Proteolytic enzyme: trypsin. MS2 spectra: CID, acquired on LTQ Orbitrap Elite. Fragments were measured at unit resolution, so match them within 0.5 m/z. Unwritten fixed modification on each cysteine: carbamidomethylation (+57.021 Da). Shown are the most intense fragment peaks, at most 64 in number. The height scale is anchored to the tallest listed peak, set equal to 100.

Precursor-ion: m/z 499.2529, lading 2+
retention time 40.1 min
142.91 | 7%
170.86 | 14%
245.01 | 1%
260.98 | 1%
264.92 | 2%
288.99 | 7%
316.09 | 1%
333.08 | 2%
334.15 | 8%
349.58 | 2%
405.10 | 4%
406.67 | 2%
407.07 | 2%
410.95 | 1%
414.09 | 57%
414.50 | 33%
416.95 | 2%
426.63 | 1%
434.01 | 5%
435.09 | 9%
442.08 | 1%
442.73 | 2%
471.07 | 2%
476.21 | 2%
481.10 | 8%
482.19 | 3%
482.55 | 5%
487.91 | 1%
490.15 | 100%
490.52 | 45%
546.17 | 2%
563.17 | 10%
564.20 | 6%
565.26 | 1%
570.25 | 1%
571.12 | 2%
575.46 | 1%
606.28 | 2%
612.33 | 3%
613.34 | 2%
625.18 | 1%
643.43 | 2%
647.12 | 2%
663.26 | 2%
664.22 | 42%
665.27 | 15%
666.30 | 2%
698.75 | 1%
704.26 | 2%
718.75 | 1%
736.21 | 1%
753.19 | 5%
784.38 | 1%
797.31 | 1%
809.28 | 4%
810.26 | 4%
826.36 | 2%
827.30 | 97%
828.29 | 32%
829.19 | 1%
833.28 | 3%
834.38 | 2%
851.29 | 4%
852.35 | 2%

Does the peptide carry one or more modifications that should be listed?
The answer is no.

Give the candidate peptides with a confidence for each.
* GLYTETWK, 99%

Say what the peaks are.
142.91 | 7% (a2+)
170.86 | 14% (b2+)
245.01 | 1% (?)
260.98 | 1% (?)
264.92 | 2% (?)
288.99 | 7% (?)
316.09 | 1% (?)
333.08 | 2% (?)
334.15 | 8% (b3+)
349.58 | 2% (?)
405.10 | 4% (y6-H2O++)
406.67 | 2% (?)
407.07 | 2% (?)
410.95 | 1% (?)
414.09 | 57% (y6++)
414.50 | 33% (?)
416.95 | 2% (?)
426.63 | 1% (?)
434.01 | 5% (y3+)
435.09 | 9% (b4+)
442.08 | 1% (?)
442.73 | 2% (?)
471.07 | 2% (?)
476.21 | 2% (?)
481.10 | 8% (?)
482.19 | 3% (?)
482.55 | 5% (?)
487.91 | 1% (?)
490.15 | 100% (precursor-H2O++)
490.52 | 45% (?)
546.17 | 2% (?)
563.17 | 10% (y4+)
564.20 | 6% (b5+)
565.26 | 1% (b5+ isotope)
570.25 | 1% (?)
571.12 | 2% (?)
575.46 | 1% (?)
606.28 | 2% (?)
612.33 | 3% (?)
613.34 | 2% (?)
625.18 | 1% (?)
643.43 | 2% (?)
647.12 | 2% (?)
663.26 | 2% (?)
664.22 | 42% (y5+)
665.27 | 15% (?)
666.30 | 2% (?)
698.75 | 1% (?)
704.26 | 2% (?)
718.75 | 1% (?)
736.21 | 1% (?)
753.19 | 5% (?)
784.38 | 1% (?)
797.31 | 1% (?)
809.28 | 4% (y6-H2O+)
810.26 | 4% (?)
826.36 | 2% (?)
827.30 | 97% (y6+)
828.29 | 32% (y6+ isotope)
829.19 | 1% (?)
833.28 | 3% (b7-H2O+)
834.38 | 2% (b7-H2O+ isotope)
851.29 | 4% (b7+)
852.35 | 2% (b7+ isotope)

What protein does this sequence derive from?
Oxidoreductase (BMW22_22940, A0A1L3ZH48, Rhizobium leguminosarum), residues 143 to 150; it is shared, with other genes numbering 20.